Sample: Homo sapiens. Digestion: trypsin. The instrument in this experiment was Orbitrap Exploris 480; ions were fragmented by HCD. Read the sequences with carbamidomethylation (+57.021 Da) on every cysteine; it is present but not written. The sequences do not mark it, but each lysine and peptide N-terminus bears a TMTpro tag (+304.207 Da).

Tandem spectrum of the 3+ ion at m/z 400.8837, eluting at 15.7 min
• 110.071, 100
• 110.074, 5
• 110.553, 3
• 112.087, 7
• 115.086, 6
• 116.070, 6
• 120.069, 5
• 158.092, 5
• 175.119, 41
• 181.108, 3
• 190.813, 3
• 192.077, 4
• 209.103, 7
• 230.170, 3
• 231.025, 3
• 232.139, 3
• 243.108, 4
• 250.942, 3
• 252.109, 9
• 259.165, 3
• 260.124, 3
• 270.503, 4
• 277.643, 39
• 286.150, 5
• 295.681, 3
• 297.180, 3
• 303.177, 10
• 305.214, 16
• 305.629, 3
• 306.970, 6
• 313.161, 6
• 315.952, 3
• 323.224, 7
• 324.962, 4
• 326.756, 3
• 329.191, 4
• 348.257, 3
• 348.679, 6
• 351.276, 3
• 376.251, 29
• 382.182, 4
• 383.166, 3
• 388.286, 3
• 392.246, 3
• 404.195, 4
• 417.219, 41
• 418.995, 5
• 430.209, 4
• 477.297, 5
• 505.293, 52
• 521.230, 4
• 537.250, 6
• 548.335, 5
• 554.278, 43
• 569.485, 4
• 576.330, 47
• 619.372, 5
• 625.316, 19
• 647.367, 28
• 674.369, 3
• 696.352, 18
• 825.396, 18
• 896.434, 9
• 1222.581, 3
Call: AEAAHNQR
Estimated probability: 0.99
Theoretical neutral mass: 1199.6332 Da
Precursor mass error: -3.2 ppm
Species: Homo sapiens
Neutral mass: 1199.629 Da
Order taken from the database: none
Explained peaks: immonium H at 110.07, immonium R-NH3 at 112.09, y1-NH3 at 158.09, y1 at 175.12, int. AH-CO at 181.11, int. AH at 209.10, int. NQ at 243.11, int. HN at 252.11, y4²⁺ at 277.64, y2-NH3 at 286.15, y2 at 303.18, cleaved tag at 305.21, y5²⁺ at 313.16, a1 at 348.26, y6²⁺ at 348.68, b1 at 376.25, y7-H2O²⁺ at 404.20, y3 at 417.22, a2 at 477.30, b2 at 505.29, y4-NH3 at 537.25, a3 at 548.34, y4 at 554.28, b3 at 576.33, a4 at 619.37, y5 at 625.32, b4 at 647.37, y6 at 696.35, y7 at 825.40